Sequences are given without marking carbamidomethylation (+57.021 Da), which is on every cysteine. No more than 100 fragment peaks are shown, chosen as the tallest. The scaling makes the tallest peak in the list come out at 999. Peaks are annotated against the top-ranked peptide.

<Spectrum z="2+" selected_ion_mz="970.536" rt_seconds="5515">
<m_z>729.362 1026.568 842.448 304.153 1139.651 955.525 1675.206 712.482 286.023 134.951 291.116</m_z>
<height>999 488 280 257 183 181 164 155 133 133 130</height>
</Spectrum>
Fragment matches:
* 729.362 = y8
* 842.448 = y9
* 955.525 = y10
* 1026.568 = y11
* 1139.651 = y12
Candidates:
1) MGLVETK(ac)LAIIPGGGGTQR, probability 85%
2) other, probability 15%
Modifications: acetylation on K7; Chemical formula: C84H146N24O26S; Intensity explained: 69%; Bonds covered: 5 of 18; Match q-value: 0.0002; Source protein: Methylglutaconyl-CoA hydratase, mitochondrial (Auh, Q9JLZ3); Taxon: Mus musculus

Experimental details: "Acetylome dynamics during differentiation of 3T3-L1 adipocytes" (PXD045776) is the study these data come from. Sample origin: Mus musculus. Conditions of this sample: strain: 3T3-L1; material: differentiating adipocyte cells; extract: acetyl-lysine peptide immunoaffinity enrichment. The proteins underwent trypsin digestion. Spectrometer: Q Exactive HF.